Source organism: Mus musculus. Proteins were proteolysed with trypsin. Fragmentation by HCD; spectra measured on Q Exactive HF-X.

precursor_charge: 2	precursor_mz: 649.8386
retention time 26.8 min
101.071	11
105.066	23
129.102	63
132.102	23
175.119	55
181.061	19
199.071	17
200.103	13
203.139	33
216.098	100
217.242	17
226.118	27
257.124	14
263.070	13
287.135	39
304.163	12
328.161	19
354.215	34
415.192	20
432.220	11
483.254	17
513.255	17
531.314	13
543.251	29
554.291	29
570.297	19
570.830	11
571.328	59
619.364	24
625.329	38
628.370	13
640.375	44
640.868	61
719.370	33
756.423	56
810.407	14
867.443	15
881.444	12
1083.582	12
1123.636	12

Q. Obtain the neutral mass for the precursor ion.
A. Using (m/z − 1.00728) × 2, the mass is 1297.663 Da.

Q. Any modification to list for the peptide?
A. Negative.

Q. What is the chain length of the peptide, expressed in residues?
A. Number of residues: 12.

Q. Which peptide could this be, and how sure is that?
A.
* SQAQQPQKEAAL, 99%

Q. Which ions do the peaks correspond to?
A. 101.071 -> Q immonium | 132.102 -> y1 | 199.071 -> b2-NH3 | 203.139 -> y2 | 216.098 -> b2 | 287.135 -> b3 | 328.161 -> internal QAQ | 354.215 -> internal PQK | 415.192 -> b4 | 483.254 -> internal PQKE | 513.255 -> b9(2+) | 531.314 -> y5 | 543.251 -> b5 | 554.291 -> internal PQKEA | 625.329 -> internal PQKEAA | 756.423 -> y7 | 1083.582 -> y10

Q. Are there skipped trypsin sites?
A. 1, on the C-terminal side of K8.

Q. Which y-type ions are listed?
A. y1, y2, y5, y7 and y10.

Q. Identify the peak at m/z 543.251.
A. The annotation at m/z 543.251 is b5, which stands for the first 5 residues (SQAQQ), charge 1+.

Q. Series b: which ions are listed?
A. b2, b3, b4, b5 and b9.